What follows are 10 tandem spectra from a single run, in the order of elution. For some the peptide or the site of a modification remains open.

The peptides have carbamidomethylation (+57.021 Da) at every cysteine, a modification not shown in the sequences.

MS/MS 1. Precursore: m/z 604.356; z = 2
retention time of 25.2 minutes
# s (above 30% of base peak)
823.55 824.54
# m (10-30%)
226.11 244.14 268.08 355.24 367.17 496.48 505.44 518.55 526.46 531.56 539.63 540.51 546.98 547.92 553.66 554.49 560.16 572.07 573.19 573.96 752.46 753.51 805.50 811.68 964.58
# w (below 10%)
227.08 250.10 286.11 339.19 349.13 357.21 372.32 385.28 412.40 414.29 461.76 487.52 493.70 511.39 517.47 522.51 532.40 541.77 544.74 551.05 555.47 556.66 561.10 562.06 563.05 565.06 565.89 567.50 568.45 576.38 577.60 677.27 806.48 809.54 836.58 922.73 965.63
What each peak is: y2 = 244.14 | y3 = 372.32 | y7 = 823.55 | y7(2+) = 412.40 | y8 = 922.73 | y8(2+) = 461.76 | y9(2+) = 505.44 | b3 = 286.11 | b4 = 385.28 | b8 = 836.58 | b9 = 964.58 | b10(2+) = 531.56 | y2-H2O = 226.11 | y7-H2O = 805.50 | b3-H2O = 268.08 | b4-H2O = 367.17 | a4 = 357.21 | y7 13C = 824.54 | b9 13C = 965.63
Assignment: TPSVPKPEKPK, highly likely, 95%

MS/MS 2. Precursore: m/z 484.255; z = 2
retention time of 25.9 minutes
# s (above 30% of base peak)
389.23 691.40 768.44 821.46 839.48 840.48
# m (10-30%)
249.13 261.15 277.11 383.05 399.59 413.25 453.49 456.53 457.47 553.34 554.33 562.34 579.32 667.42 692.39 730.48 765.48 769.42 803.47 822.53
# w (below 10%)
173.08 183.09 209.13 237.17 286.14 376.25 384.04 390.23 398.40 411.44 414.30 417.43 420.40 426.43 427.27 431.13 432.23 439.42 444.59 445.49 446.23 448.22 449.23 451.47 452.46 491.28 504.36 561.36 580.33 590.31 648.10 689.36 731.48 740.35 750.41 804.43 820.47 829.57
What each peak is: y3 = 389.23 | y4 = 504.36 | y5 = 667.42 | y6 = 768.44 | y7 = 839.48 | y7(2+) = 420.40 | b5 = 579.32 | b7 = 821.46 | y6-H2O = 750.41 | b2-NH3 = 183.09 | b4-H2O = 446.23 | b5-H2O = 561.36 | b5-NH3 = 562.34 | b7-H2O = 803.47 | y3 13C = 390.23 | b5 13C = 580.33 | y6 13C = 769.42 | b7 13C = 822.53 | y7 13C = 840.48
Assignment: KATYDLEK, highly likely, 90%

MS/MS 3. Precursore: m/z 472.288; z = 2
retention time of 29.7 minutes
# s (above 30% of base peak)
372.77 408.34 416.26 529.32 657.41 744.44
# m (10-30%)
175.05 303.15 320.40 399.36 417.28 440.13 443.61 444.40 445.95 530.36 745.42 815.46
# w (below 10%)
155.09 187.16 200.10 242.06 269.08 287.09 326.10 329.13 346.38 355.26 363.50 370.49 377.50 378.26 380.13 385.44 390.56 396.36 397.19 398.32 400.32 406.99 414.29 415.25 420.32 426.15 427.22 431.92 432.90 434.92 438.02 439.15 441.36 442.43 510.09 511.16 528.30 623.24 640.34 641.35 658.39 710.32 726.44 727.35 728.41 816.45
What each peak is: y1 = 175.05 | y2 = 303.15 | y3 = 416.26 | y4 = 529.32 | y5 = 657.41 | y5(2+) = 329.13 | y6 = 744.44 | y6(2+) = 372.77 | y7 = 815.46 | y7(2+) = 408.34 | b3 = 200.10 | b4 = 287.09 | b5 = 415.25 | b6 = 528.30 | b7 = 641.35 | y5-NH3 = 640.34 | y6-H2O = 726.44 | y6-NH3 = 727.35 | b4-H2O = 269.08 | b5-H2O = 397.19 | b7-H2O = 623.24 | y7-H2O(2+) or y3-NH3 = 399.36 | y3 13C = 417.28 | y4 13C = 530.36 | y5 13C = 658.39 | y6-NH3 13C = 728.41 | y6 13C = 745.42 | y7 13C = 816.45
Assignment: GAASQILKR, almost certain, 98%

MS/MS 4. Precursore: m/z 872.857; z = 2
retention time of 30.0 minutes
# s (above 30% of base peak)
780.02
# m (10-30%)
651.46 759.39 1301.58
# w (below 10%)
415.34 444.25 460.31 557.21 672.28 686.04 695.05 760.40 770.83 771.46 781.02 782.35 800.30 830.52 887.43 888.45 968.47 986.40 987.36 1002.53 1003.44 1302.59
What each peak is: no ion series assigned
Assignment: unassigned

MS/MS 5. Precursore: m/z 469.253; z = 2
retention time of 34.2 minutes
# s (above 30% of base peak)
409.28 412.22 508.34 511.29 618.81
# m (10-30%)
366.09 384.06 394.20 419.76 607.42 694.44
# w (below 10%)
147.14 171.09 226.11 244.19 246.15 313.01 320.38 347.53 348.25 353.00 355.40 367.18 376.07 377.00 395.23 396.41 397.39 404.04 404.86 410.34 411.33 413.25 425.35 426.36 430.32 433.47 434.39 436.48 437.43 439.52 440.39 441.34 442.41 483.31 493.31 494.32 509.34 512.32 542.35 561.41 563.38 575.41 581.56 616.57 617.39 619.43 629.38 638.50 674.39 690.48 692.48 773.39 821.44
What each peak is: y1 = 147.14 | y2 = 246.15 | y3 = 409.28 | y4 = 508.34 | y5 = 607.42 | y6 = 694.44 | b2 = 244.19 | b4 = 430.32 | b6 = 692.48 | b2-H2O = 226.11 | b4-H2O = 412.22 | b5-H2O = 511.29 | b6-H2O = 674.39 | b7-H2O = 773.39 | y3 13C = 410.34 | y4 13C = 509.34
Assignment: ENSVVYVK, almost certain, 99%

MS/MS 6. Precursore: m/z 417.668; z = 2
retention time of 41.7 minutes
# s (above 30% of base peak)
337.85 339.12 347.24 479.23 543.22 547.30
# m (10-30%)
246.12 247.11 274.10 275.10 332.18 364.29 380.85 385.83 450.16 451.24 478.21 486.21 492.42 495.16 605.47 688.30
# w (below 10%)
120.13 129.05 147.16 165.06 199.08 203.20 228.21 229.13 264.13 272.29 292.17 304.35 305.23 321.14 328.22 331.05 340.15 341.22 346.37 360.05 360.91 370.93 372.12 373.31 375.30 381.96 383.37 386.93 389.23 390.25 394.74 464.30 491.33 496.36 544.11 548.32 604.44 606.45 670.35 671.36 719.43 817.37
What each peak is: no ion series assigned
Assignment: no confident match

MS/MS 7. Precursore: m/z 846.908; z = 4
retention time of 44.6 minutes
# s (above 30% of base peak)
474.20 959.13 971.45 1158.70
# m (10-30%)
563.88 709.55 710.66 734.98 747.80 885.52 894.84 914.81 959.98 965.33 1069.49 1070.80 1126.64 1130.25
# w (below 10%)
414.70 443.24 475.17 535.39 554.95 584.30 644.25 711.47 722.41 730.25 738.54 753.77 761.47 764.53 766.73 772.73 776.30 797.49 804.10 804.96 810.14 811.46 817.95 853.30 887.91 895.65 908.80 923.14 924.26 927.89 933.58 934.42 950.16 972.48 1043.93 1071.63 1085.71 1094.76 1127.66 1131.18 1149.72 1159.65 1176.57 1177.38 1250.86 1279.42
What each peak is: no ion series assigned
Assignment: none found

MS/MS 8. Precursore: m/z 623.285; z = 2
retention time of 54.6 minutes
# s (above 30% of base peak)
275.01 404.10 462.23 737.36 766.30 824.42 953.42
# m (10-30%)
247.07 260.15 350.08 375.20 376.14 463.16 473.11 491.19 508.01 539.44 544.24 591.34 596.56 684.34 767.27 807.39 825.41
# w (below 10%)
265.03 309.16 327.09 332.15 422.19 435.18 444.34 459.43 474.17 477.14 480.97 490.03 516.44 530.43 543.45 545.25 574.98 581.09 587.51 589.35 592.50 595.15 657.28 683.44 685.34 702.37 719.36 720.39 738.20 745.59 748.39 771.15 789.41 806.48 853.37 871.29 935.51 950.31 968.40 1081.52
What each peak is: y2 = 260.15 | y3 = 375.20 | y4 = 462.23 | y6 = 737.36 | y7 = 824.42 | y8 = 953.42 | y8(2+) = 477.14 | b3 = 422.19 | b7 = 871.29 | y5-H2O = 591.34 | y6-H2O = 719.36 | y6-NH3 = 720.39 | y7-NH3 = 807.39 | y8-H2O = 935.51 | b2-H2O = 275.01 | b3-H2O = 404.10 | b4-H2O = 491.19 | b6-H2O = 766.30 | b7-H2O = 853.37 | b8-H2O = 968.40 | b9-H2O = 1081.52 | a2 = 265.03 | y4 13C = 463.16 | y5-H2O 13C = 592.50 | y6 13C = 738.20 | y7 13C = 825.41
Assignment: EYESQFSDLK, almost certain, 98%

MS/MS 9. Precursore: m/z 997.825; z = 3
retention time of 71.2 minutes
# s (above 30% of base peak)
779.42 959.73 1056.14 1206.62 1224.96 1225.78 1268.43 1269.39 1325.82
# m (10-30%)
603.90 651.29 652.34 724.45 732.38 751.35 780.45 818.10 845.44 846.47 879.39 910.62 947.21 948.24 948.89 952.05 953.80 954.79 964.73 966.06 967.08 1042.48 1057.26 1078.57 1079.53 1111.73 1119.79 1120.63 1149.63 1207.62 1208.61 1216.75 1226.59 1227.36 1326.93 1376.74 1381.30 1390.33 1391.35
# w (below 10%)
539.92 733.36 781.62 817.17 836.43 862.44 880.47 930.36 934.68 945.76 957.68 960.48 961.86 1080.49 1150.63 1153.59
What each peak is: no ion series assigned
Assignment: unidentified

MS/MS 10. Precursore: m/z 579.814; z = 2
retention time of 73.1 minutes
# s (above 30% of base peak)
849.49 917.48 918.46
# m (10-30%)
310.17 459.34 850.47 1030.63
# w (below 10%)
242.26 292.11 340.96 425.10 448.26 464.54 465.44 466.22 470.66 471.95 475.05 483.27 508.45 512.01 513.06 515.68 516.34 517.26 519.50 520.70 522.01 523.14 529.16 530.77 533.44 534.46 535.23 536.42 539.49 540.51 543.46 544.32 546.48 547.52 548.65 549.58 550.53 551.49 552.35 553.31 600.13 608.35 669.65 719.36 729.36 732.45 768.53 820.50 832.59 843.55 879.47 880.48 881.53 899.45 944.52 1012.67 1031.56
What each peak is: y2 = 310.17 | y5 = 719.36 | y6 = 820.50 | y7 = 917.48 | y7(2+) = 459.34 | y8 = 1030.63 | b2 = 242.26 | b7 = 849.49 | y7-H2O = 899.45 | b7 13C = 850.47 | y7 13C = 918.46 | y8 13C = 1031.56
Assignment: KLPTFFDYK, highly likely, 95%

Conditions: Species listed for the study: Mesomycoplasma hyopneumoniae 232 and Mycoplasma feriruminatoris. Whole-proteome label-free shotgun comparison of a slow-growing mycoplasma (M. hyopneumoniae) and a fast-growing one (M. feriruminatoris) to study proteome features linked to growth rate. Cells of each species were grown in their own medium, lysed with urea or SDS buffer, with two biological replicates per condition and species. Experimental condition: strain: 232; material: cells; medium: Hayflick medium without glucose with 0.5% sodium pyruvate; time: 48 h growth. Protease: trypsin. Fragmentation: CID; instrument: LTQ Orbitrap Velos. Fragment masses are of low resolution, good to about 0.5 m/z.